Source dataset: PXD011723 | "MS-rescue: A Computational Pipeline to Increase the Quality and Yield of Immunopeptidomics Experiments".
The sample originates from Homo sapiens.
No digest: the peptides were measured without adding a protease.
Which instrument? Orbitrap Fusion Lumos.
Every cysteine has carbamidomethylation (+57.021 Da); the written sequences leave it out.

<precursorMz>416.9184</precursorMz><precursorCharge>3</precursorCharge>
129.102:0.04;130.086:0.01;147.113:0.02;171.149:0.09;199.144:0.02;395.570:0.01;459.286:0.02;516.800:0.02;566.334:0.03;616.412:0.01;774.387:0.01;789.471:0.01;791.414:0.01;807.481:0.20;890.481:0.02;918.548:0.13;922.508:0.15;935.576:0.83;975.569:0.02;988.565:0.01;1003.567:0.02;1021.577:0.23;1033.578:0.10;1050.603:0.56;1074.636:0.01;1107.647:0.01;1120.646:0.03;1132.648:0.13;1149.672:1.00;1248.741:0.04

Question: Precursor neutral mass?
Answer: (m/z − 1.00728) × 3 = 1247.733 Da.

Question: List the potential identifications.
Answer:
* VVDYRTRVLK [99%]

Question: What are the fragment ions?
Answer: y1 (147.113) | y5 (616.412) | y7 (935.576) | y8 (1050.603) | y9 (1149.672) | b2 (199.144) | b7 (890.481) | y1-H2O (129.102) | y1-NH3 (130.086) | y7-NH3 (918.548) | y7-H2O²⁺ (459.286) | y8-NH3 (1033.578) | y8-H2O²⁺ (516.800) | y9-NH3 (1132.648) | y9-H2O²⁺ (566.334) | a2 (171.149) | precursor (1248.741)

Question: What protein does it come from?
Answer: Astrocytic phosphoprotein PEA-15 (PEA15, Q15121), residues 79 to 88.

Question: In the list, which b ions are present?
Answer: b2 and b7.